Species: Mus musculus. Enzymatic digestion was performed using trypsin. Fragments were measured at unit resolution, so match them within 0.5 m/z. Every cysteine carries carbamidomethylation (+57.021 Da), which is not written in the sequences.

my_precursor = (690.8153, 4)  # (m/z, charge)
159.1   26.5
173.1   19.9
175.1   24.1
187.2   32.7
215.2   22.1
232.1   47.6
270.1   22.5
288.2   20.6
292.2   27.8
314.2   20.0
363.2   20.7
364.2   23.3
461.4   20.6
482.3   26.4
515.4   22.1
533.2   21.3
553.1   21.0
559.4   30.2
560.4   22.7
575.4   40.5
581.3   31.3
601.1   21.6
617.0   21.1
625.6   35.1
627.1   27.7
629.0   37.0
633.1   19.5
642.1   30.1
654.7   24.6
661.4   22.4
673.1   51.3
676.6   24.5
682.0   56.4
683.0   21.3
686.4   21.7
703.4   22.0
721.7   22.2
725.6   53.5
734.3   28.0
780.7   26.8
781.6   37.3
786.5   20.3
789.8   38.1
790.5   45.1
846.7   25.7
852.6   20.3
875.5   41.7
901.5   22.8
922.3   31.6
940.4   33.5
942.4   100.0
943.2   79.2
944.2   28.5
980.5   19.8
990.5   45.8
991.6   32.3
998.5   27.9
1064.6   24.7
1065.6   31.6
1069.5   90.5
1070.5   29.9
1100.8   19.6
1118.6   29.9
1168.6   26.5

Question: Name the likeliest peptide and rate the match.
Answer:
  ASGEHVTEEEIESLMKDGDKNNDGR [0.99]

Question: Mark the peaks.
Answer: 175.1 y1, 232.1 y2, 461.4 y4, 575.4 y5, 288.2 y5++, 703.4 y6, 875.5 y8, 990.5 y9, 1118.6 y10, 625.6 y11++, 682.0 y12++, 725.6 y13++, 789.8 y14++, 846.7 y15++, 159.1 b2, 482.3 b5, 581.3 b6, 940.4 b9, 1069.5 b10, 215.2 y2-NH3, 991.6 y9 isotope, 1070.5 b10 isotope

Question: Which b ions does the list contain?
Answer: b2, b5, b6, b9 and b10.

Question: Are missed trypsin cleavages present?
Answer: It contains 2, located after K16 and K20.

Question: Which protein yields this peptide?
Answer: Troponin C, skeletal muscle (Tnnc2, P20801), residues 122 to 146.